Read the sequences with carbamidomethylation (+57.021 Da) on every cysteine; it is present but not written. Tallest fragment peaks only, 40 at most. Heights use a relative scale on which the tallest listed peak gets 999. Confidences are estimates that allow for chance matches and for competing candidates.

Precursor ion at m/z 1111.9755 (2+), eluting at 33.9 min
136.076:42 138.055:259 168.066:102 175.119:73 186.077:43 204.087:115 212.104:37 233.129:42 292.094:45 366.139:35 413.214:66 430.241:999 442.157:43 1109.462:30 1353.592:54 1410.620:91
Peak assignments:
ion	m/z
y1	175.119
y4	430.241
y11	1353.592
y12	1410.620
b2	212.104
y4-NH3	413.214
internal PDND	442.157
immonium Y	136.076
Putative peptide: NPDNDEKGPWCYTTDPGTR (prob. 0.90)
From protein: Plasminogen (PLG, A0A9L0SQ87)
Organism: Equus caballus

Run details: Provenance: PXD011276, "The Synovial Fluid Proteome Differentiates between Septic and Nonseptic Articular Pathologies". The sample originates from Equus caballus. The digesting enzyme was trypsin. Mass spectrometer: Q Exactive.